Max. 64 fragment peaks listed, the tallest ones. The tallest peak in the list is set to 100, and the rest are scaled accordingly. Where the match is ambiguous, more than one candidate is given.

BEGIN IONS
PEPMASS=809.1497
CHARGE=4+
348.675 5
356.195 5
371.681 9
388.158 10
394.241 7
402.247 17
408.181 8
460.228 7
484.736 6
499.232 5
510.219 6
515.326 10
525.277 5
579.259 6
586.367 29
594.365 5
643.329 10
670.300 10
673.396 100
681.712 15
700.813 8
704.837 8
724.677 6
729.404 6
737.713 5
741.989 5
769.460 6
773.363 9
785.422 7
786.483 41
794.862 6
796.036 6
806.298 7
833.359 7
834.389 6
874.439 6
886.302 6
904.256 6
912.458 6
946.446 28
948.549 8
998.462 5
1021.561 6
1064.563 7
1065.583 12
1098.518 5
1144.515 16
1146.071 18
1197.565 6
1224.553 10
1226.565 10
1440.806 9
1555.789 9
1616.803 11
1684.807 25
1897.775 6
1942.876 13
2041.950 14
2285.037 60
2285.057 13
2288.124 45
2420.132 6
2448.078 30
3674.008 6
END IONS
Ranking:
1) [Delta:H(2)C(2)]-VGTKC[Carbamidomethyl]C[Carbamidomethyl]TLPEDQRLPC[Carbamidomethyl]VEDYLSAILNR - 35%
Precursor neutral mass: 3232.570 Da
Fragment ions:
394.241  b4-18
402.247  y3
408.181  b7-18^2+
515.326  y4
586.367  y5
673.396  y6
769.460  y7-17
786.483  y7
833.359  b7
834.389  b14-17^2+
946.446  b8
1064.563  y9
1224.553  b20^2+
1684.807  b14
2285.037  b19
2288.124  y19
2448.078  b20

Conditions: Organism of origin: Mus musculus. The sample: material: sperm from caudal epididymis; time: 8 weeks old; multiplexed genotypes: Tmem232 knockout and wild type. Proteins were digested with trypsin. Data acquired on timsTOF Pro. Processing: isotope clusters collapsed and converted to charge 1; other peaks left as measured.